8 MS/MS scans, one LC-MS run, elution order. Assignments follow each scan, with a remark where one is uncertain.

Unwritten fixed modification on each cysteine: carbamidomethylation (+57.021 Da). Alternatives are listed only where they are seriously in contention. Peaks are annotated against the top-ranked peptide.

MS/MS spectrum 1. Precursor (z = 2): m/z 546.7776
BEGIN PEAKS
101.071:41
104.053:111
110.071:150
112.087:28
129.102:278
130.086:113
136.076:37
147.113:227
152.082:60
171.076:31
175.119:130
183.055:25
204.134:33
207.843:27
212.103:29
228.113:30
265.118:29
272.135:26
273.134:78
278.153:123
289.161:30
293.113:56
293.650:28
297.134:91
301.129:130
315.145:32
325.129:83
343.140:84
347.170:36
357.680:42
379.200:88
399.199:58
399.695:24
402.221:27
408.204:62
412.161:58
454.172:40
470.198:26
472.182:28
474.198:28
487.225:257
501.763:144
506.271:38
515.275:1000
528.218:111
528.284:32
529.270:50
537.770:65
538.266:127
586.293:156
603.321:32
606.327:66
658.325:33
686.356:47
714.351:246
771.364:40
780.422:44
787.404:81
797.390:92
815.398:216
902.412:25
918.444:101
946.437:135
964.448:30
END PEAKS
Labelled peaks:
mz,ion
101.071,imm. Q
104.053,imm. M
112.087,imm. R-NH3
129.102,y1-H2O
130.086,y1-NH3
147.113,y1
278.153,y2
293.650,b6(2+)
357.680,b7(2+)
379.200,y3
399.199,b8-H2O(2+)
408.204,b8(2+)
470.198,b5-NH3
487.225,b5
537.770,precursor-H2O(2+)
538.266,precursor-NH3(2+)
586.293,b6
606.327,y5
686.356,a7
714.351,b7
787.404,a8
797.390,b8-H2O
815.398,b8
918.444,a9
946.437,b9
Call: RASGDVQTMK - 0.99
Order taken from the database: R1-D5

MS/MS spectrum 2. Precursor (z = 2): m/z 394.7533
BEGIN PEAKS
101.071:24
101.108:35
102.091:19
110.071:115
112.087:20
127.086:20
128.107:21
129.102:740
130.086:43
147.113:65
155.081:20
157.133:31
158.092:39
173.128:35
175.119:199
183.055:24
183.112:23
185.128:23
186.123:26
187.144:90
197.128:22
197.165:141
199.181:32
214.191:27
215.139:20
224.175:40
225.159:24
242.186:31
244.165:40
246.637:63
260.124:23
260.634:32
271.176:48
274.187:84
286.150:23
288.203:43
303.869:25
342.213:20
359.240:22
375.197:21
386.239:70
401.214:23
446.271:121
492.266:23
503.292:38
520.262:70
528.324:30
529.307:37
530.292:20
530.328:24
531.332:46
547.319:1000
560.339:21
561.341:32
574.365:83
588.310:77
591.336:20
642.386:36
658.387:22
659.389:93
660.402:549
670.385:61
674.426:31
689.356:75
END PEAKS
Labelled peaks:
mz,ion
101.108,a1
112.087,imm. R-NH3
157.133,int AL-CO
158.092,y1-NH3
175.119,y1
185.128,int AL
187.144,int IT-CO
197.128,int IT-H2O
214.191,a2
215.139,int IT
224.175,b2-H2O
225.159,b2-NH3
242.186,b2
260.124,int TSA
271.176,y2-NH3
288.203,y2
342.213,y3-NH3
359.240,y3
386.239,precursor-NH3(2+)
446.271,y4
529.307,y5-H2O
530.292,y5-NH3
547.319,y5
642.386,y6-H2O
660.402,y6
Call: KITSALR - 0.99
Order taken from the database: none

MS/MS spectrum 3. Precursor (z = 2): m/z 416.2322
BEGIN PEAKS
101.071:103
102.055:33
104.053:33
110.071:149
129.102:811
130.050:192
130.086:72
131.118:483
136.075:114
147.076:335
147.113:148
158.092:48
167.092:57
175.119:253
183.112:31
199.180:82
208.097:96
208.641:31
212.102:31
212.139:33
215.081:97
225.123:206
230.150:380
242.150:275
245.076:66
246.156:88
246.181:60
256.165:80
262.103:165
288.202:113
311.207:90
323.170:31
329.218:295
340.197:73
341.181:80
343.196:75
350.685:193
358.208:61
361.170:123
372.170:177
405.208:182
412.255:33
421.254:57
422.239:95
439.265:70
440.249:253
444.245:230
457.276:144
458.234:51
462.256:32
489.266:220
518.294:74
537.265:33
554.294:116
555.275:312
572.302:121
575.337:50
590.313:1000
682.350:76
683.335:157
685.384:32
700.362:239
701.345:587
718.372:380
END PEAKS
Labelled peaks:
mz,ion
101.071,imm. Q
130.050,y1-NH3
147.076,y1
212.139,int TK-H2O
225.123,b2-NH3
230.150,int TK
242.150,b2
245.076,y2-NH3
262.103,y2
311.207,int TKV-H2O
329.218,int TKV
340.197,int QTK-H2O
343.196,b3
350.685,y6-H2O(2+)
358.208,int QTK
361.170,y3
444.245,int TKVD
457.276,int QTKV
489.266,y4
572.302,y5-H2O
590.313,y5
685.384,b6
700.362,y6-H2O
701.345,y6-NH3
718.372,y6
Call: IQTKVDQ - 0.99
Order taken from the database: none

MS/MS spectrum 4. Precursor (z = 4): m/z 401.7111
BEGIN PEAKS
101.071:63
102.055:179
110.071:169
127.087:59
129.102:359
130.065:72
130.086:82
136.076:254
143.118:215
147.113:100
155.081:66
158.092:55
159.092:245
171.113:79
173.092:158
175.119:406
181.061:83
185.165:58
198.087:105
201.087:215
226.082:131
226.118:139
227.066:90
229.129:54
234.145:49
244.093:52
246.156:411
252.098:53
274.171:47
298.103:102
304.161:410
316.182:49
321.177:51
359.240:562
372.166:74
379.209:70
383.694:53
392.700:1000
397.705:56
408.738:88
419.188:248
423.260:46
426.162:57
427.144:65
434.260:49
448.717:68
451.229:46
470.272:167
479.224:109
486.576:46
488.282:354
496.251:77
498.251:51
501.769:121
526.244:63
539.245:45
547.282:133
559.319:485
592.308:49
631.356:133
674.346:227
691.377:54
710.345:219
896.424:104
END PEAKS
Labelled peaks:
mz,ion
102.055,imm. E
110.071,imm. H
136.076,imm. Y
158.092,y1-NH3
159.092,imm. W
175.119,y1
304.161,y2
419.188,y3
448.717,y6(2+)
479.224,b4-NH3
496.251,b4
498.251,y7(2+)
547.282,y4
592.308,b5-NH3
691.377,b6-NH3
710.345,y5
896.424,y6
Call: KETHIVWYKDER - 0.99
Order taken from the database: K1-H4

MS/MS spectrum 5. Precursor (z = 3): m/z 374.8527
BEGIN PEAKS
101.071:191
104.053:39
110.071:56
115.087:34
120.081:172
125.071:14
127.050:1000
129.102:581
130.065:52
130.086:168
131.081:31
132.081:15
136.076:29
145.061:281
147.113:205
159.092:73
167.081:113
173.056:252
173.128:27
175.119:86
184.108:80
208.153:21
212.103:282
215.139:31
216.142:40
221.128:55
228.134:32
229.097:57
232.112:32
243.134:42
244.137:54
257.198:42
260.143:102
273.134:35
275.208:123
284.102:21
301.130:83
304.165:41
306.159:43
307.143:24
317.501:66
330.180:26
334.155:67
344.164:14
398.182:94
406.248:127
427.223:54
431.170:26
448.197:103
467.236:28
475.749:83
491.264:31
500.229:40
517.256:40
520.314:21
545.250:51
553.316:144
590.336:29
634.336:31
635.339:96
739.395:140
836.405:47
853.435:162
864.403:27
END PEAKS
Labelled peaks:
mz,ion
104.053,imm. M
120.081,imm. F
129.102,y1-H2O
130.086,y1-NH3
145.061,a2
147.113,y1
159.092,imm. W
173.056,b2
257.198,y2-H2O
275.208,y2
317.501,y7(3+)
398.182,int PNW
406.248,y3
427.223,y6(2+)
448.197,int NWF
467.236,y7-NH3(2+)
475.749,y7(2+)
545.250,int PNWF
553.316,y4
739.395,y5
836.405,y6-NH3
853.435,y6
Call: GDPNWFMKK - 0.99
Order taken from the database: G1-D2

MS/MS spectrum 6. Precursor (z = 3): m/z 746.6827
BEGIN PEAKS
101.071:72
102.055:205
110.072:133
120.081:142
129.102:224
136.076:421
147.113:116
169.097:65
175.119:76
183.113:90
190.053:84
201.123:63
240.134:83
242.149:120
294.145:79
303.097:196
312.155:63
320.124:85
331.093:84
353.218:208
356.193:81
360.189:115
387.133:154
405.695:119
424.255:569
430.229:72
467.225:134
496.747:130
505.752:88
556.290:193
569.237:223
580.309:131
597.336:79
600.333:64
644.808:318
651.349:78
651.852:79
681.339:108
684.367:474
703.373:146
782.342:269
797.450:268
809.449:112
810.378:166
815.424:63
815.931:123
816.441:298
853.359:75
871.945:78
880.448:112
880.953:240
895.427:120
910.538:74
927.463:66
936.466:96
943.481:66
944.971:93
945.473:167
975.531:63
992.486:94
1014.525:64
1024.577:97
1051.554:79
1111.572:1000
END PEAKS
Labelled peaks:
mz,ion
102.055,imm. E
129.102,y1-H2O
147.113,y1
190.053,b1
703.373,y6
Call: (ac)-M(ox)DNSGKEAEAM(ox)ALLAEAERK - 0.60

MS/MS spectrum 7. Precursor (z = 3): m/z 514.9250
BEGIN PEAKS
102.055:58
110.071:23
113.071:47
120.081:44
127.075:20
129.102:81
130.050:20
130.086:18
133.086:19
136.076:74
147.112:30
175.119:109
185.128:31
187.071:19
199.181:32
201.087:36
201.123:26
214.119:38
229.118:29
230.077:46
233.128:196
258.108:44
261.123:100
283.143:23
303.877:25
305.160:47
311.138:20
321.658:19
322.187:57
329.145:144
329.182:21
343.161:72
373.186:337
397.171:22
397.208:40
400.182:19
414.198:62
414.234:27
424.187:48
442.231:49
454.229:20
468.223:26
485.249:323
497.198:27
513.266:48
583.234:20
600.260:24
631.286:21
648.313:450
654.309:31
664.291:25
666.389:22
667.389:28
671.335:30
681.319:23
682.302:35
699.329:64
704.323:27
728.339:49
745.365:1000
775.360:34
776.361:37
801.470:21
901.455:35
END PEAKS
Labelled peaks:
mz,ion
102.055,imm. E
120.081,imm. F
136.076,imm. Y
175.119,y1
185.128,int LA
187.071,int EG
201.087,int AE
201.123,int DL-CO
214.119,b2
229.118,int DL
230.077,int ND
233.128,int PY-CO
258.108,int AEG
261.123,int PY
305.160,y2-NH3
311.138,b3-H2O
322.187,y2
329.145,b3
343.161,int NDL
373.186,y5(2+)
414.198,int NDLA
414.234,a4
424.187,int PYY
442.231,b4
468.223,y3-NH3
485.249,y3
513.266,b5
631.286,y4-NH3
648.313,y4
671.335,a7
681.319,b7-H2O
682.302,b7-NH3
699.329,b7
728.339,y5-NH3
745.365,y5
901.455,y7
Call: VNDLAEGVPYYFR - 0.99
Order taken from the database: V1-N2

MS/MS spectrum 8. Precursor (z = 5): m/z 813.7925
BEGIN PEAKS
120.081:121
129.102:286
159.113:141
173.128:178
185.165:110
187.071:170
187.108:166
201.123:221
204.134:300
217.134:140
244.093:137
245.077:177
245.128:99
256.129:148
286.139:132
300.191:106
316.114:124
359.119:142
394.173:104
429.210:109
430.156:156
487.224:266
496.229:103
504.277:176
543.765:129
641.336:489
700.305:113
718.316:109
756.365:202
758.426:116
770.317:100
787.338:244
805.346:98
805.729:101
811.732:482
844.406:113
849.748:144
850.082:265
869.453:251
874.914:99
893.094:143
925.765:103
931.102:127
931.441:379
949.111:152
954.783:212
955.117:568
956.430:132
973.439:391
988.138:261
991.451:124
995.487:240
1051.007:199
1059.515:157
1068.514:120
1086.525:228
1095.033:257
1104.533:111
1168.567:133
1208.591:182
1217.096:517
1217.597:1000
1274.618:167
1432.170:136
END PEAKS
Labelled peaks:
mz,ion
120.081,imm. F
129.102,y1-H2O
159.113,a2
173.128,int SL-CO
187.071,int AD
187.108,b2
201.123,int SL
204.134,y2
217.134,int PF-CO
244.093,int EN
245.077,int DE
245.128,int PF
286.139,int VAD
300.191,int VSL
316.114,int ADE
359.119,int DEN
429.210,b5
430.156,int ADEN
504.277,y5
641.336,y6
700.305,b8-H2O
718.316,b8
756.365,y7
787.338,b9-H2O
805.346,b9
811.732,y22(3+)
849.748,y23(3+)
850.082,y23(3+) isotope
869.453,y8
874.914,y15(2+)
931.102,y25(3+)
931.441,y25(3+) isotope
954.783,y26(3+)
955.117,y26(3+) isotope
973.439,b11-H2O
991.451,b11
995.487,y18(2+)
1051.007,y19-NH3(2+)
1059.515,y19(2+)
1086.525,b12-H2O
1095.033,y20(2+)
1104.533,b12
1168.567,y21(2+)
1208.591,y22-NH3(2+)
1217.096,y22(2+)
1217.597,y22(2+) isotope
Call: VSNGAGTMSVSLVADENPFAQGALKSEDCFILDHGKDGK - 0.99
Order taken from the database: V1-S2, N3-A5, G6-M8, V10-S11, D15-E16, G22-L24, K25-I31, G35-D37, G38-K39

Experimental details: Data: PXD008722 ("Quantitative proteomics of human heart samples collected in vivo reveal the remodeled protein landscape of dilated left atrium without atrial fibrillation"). Sample origin: Homo sapiens. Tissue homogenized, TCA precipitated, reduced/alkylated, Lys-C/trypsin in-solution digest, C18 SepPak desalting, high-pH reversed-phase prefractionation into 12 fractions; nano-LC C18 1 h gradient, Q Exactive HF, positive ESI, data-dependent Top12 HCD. Recorded for this sample: material: right atrium biopsy; clinical group: mitral valve regurgitation; fraction: 9. The digesting enzyme was trypsin. Fragmentation was carried out by HCD.